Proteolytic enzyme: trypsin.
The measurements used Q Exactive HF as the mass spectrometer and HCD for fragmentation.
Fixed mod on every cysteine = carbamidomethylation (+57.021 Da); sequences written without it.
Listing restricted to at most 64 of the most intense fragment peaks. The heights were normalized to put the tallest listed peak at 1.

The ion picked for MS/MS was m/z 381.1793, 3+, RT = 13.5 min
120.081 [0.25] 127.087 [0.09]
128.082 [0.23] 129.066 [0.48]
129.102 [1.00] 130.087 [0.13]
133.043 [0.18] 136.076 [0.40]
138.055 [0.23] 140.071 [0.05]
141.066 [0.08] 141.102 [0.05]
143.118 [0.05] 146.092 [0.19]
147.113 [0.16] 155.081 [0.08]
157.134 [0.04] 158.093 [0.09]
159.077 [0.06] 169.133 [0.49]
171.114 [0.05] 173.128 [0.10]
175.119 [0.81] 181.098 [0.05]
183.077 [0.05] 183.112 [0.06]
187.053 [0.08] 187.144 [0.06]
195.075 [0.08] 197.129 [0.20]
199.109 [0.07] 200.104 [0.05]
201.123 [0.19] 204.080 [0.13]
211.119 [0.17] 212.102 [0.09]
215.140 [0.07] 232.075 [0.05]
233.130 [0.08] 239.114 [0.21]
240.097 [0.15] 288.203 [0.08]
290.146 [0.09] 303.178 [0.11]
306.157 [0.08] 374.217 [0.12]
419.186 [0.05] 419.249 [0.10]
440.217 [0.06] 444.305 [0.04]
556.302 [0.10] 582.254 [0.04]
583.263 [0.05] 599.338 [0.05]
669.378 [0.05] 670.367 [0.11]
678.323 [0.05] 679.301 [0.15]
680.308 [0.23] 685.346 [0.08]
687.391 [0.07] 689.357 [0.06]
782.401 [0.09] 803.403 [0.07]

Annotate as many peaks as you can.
[(175.119, "y1"), (306.157, "y2"), (419.249, "y3"), (556.302, "y4"), (685.346, "y5"), (782.401, "y6"), (232.075, "b2"), (158.093, "y1-NH3"), (133.043, "a1"), (204.080, "a2")]

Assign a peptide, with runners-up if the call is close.
1. CAQPEHIMR (confidence 99%)

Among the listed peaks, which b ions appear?
b2.

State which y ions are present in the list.
y1, y2, y3, y4, y5 and y6.

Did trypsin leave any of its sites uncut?
No missed sites.

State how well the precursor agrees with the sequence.
Referenced to the computed m/z of 381.1796, the error is -0.7 ppm.